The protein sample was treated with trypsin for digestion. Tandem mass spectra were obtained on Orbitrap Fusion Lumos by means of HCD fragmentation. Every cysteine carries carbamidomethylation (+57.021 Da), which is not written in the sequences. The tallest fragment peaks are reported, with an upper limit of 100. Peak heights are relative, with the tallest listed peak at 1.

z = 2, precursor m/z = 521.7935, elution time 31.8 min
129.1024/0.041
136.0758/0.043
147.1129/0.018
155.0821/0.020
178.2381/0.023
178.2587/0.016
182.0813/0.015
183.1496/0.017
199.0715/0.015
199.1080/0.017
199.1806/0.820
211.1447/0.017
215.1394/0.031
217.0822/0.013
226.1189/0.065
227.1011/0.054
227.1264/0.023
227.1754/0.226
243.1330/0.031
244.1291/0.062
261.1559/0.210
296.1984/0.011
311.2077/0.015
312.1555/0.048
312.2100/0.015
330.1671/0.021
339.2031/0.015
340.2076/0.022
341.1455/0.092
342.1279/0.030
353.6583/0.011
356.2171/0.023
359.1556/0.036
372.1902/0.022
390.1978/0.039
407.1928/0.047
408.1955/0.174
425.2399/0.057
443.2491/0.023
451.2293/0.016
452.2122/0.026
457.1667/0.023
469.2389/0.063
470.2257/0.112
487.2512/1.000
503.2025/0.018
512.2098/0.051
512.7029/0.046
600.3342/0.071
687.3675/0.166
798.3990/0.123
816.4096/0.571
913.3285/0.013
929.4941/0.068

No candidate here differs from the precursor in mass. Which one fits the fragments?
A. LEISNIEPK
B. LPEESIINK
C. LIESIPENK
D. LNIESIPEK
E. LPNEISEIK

(C)
b and y ions matched: 7 for A, 4 for B, 12 for C, 2 for D and 3 for E.

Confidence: 0.99
Annotation: 129.1024 y1-H2O, 147.1129 y1, 183.1496 internal IP-CO, 199.0715 internal ES-H2O, 199.1080 internal PE-CO, 199.1806 a2, 211.1447 internal IP, 215.1394 internal IE-CO, 217.0822 internal ES, 227.1011 internal PE, 227.1754 b2, 243.1330 internal IE, 244.1291 y4++, 261.1559 y2, 312.1555 internal IES-H2O, 330.1671 internal IES, 341.1455 internal PEN, 356.2171 b3, 372.1902 y3-H2O, 390.1978 y3, 425.2399 b4-H2O, 443.2491 b4, 469.2389 y4-H2O, 470.2257 y4-NH3, 487.2512 y4, 600.3342 y5, 687.3675 y6, 798.3990 y7-H2O, 816.4096 y7, 929.4941 y8